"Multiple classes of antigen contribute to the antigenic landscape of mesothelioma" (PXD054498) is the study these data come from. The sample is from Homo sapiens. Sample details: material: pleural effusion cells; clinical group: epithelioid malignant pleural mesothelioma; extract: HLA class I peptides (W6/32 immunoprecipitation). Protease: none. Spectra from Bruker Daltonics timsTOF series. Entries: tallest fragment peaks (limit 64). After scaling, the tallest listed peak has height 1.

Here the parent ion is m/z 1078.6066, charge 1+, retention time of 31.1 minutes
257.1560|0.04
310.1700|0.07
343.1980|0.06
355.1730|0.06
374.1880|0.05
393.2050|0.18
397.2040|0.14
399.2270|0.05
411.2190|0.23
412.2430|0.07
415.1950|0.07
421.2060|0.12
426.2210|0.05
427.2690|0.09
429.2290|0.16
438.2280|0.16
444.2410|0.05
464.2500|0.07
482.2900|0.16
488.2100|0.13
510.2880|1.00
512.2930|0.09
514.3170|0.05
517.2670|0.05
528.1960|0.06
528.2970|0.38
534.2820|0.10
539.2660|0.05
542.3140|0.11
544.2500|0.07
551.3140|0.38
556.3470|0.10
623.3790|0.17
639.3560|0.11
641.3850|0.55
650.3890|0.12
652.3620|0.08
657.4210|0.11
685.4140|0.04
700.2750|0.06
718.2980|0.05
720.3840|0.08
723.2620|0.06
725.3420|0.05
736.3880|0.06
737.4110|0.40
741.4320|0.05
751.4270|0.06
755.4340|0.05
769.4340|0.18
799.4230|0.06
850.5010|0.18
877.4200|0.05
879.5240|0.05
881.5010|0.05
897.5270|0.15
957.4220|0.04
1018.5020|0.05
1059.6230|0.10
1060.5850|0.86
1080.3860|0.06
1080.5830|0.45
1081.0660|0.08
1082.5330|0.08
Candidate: EVISVLQKY, secure
Chemical formula: C50H83N11O15
Mass error: -7.1 ppm
Explained intensity: 60%
Backbone bonds with an ion: 7 of 8
Protein match: RecQ-like DNA helicase BLM (BLM, P54132)
Position in protein: 1277-1285
Taxon: Homo sapiens
Stretches of unproven order: E1-V2
Ions assigned:
mz,ion
510.2880,b5-H2O
1060.5850,precursor-H2O
641.3850,b6
737.4110,y6
528.2970,b5
551.3140,y4
411.2190,b4-H2O
850.5010,y7
769.4340,b7
623.3790,b6-H2O
429.2290,b4
438.2280,y3
897.5270,b8
650.3890,y5
534.2820,y4-NH3
720.3840,y6-NH3
310.1700,y2
751.4270,b7-H2O
741.4320,a7
879.5240,b8-H2O
257.1560,internal-QK